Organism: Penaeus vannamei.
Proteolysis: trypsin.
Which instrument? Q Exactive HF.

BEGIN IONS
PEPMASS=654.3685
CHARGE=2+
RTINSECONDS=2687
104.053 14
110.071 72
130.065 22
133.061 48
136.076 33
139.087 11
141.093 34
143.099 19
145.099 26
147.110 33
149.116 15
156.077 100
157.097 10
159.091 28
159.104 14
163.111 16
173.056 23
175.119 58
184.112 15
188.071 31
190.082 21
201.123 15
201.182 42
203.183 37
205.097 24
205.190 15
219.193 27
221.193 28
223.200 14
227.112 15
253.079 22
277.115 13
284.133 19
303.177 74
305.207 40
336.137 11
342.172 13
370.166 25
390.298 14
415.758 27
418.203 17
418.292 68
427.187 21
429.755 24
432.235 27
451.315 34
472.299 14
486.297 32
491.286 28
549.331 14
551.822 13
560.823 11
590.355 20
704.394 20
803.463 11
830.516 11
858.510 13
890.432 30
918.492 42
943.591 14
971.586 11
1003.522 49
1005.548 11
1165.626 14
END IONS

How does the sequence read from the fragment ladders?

Precursor at m/z 654.3685 and 2+, hence neutral mass 1306.722 Da.

Stepping through the y ions from the C-terminus, beginning from water plus a proton (19.018):
y1 175.119: +156.101 = R
y2 303.177: +128.058 = Q
y3 418.203: +115.026 = D
y(n) 890.432: +472.229 = a gap that this step does not resolve
What remains between the final y ion and the whole peptide (MH+)? 417.30 = L/I with the terminal +304.21

b ions, from the N-terminus, starting at a proton (1.007):
b1 418.292: +417.285 = L/I with the terminal +304.21
b2 549.331: +131.039 = M
b(n) 1005.548: +456.217 = a gap that this step does not resolve
From the end of the b ladder to the whole peptide (MH+, less water): 284.17 = a mass that would fit Q + R

From b 549.331, y 418.203 and the neutral mass: 341.20 = a gap that this step does not resolve

Result: (+304.21)-LM{341.20}DQR, incomplete where a mass is shown. Leu and Ile weigh the same, so both are written L.

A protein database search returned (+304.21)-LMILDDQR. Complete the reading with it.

The gap of 341.20 is ILD, calculated 341.195.
Peptide mass: 1306.722 Da (calculated).

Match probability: 0.95
Fragment matches:
104.053	M immonium
175.119	y1
303.177	y2
305.207	whole tag
390.298	a1
418.203	y3
418.292	b1
549.331	b2
890.432	y7
1005.548	b6